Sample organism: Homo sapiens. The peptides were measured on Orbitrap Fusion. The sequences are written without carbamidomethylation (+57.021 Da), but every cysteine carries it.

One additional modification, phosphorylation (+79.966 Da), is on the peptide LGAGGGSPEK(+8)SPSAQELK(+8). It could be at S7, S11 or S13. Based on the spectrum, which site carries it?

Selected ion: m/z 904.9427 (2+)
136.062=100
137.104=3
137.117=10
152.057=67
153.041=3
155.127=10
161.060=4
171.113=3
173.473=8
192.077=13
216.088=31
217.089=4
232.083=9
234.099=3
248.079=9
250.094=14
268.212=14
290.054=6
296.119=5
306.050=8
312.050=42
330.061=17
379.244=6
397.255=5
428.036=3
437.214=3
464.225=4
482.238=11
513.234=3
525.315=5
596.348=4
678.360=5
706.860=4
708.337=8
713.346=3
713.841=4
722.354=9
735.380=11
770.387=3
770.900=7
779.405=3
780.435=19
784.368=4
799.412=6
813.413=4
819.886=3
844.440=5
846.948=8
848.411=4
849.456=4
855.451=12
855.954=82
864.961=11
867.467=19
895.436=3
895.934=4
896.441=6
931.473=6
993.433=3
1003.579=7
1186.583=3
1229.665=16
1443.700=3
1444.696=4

Ion(s) y8+ at 867.467, y9+ at 1003.579 and y11+ at 1229.665: match for S7, no match for S11. What is seen for y7+ at 780.435, y8+ at 867.467 and y11+ at 1229.665 fits S7 and does not fit S13. So it is S7: LGAGGGS(ph)PEK(+8)SPSAQELK(+8).

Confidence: 0.99
Peak annotations: 855.954 [parent-H3PO4++]; 780.435 [y7+]; 867.467 [y8+]; 1229.665 [y11+]; 268.212 [y2+]; 735.380 [y15-H3PO4++]; 482.238 [b7-H3PO4+]; 155.127 [y1+]; 137.117 [y1-H2O+]; 722.354 [b16-H3PO4++]; 708.337 [b9-H3PO4+]; 770.900 [y16-H3PO4++]; 1003.579 [y9+]; 799.412 [y17-H3PO4++]; 379.244 [y3-H2O+]; 896.441 [parent-NH3++]; 931.473 [b11-H3PO4+]; 844.440 [b10-H3PO4+]; 397.255 [y3+]; 525.315 [y4+]; 678.360 [y13-H3PO4++]; 596.348 [y5+]; 895.934 [parent-H2O++]; 849.456 [y8-H2O+]; 848.411 [y17++]; 1444.696 [b16-H3PO4+ iso1]; 784.368 [y15++]; 706.860 [y14-H3PO4++]; 171.113 [b2+]; 1443.700 [b16-H3PO4+]; 513.234 [int. PSAQE]; 1186.583 [b14-H3PO4+]; 819.886 [y16++]